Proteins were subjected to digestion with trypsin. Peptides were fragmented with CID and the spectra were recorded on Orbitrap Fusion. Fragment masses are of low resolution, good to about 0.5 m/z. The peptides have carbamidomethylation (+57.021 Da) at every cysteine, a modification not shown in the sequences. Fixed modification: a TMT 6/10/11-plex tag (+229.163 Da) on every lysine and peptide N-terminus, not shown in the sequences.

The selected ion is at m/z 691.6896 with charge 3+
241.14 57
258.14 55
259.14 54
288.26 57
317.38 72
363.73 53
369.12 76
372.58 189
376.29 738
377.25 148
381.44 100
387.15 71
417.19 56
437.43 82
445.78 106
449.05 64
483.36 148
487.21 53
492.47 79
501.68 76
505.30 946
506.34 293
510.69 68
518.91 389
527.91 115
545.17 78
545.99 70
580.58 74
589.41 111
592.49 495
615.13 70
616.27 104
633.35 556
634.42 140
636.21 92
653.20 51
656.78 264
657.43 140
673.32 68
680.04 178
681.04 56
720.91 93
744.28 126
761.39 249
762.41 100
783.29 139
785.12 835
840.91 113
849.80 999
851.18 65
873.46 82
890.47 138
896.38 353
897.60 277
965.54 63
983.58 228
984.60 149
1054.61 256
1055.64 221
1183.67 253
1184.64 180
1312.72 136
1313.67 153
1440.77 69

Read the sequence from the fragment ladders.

Precursor record: m/z 691.6896 | charge 3+ | neutral mass 2072.047 Da.

Stepping through the y ions from the C-terminus, beginning from water plus a proton (19.018):
y1 376.29: +357.27 = K(+229.16)
y2 505.30: +129.01 = E
y3 633.35: +128.05 = Q
y4 761.39: +128.04 = Q
y5 890.47: +129.08 = E
Difference between MH+ and the last y ion: 1182.58 = an unresolved gap

b-ion series, N-terminus onward, starting at 1.007 (a proton):
b ion 636.21: +635.20 = an unresolved gap
b ion 783.29: +147.08 = F
b ion 896.38: +113.09 = L/I
b ion 983.58: +87.20 = S
b ion 1054.61: +71.03 = A
b ion 1183.67: +129.06 = E
b ion 1312.72: +129.05 = E
b ion 1440.77: +128.05 = Q
How far from the last b ion to MH+ minus water? 614.27 = an unresolved gap

From these steps alone: <635.20>FLSAEEQQEK. Each L may be isoleucine.

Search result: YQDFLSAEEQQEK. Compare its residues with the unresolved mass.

[TMT6plex]-YQD accounts for the 635.20 gap (calc. 635.312).
Calculated mass 2072.047 Da; observed 2072.047 Da.

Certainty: very high
Peaks accounted for: y1 = 376.29; y2 = 505.30; y3 = 633.35; y3^2+ = 317.38; y4 = 761.39; y4^2+ = 381.44; y5 = 890.47; y5^2+ = 445.78; y6^2+ = 510.69; y8^2+ = 589.41; b3 = 636.21; b4 = 783.29; b5 = 896.38; b6 = 983.58; b6^2+ = 492.47; b7 = 1054.61; b7^2+ = 527.91; b8 = 1183.67; b8^2+ = 592.49; b9 = 1312.72; b9^2+ = 656.78; b10 = 1440.77; b10^2+ = 720.91; b11^2+ = 785.12; b12^2+ = 849.80; y2-H2O = 487.21; y3-NH3 = 616.27; y5-NH3 = 873.46; b6-H2O = 965.54; b6-H2O^2+ = 483.36; b7-H2O^2+ = 518.91; y1 iso1 = 377.25; y2 iso1 = 506.34; y3 iso1 = 634.42; y4 iso1 = 762.41; b6 iso1 = 984.60; b8 iso1 = 1184.64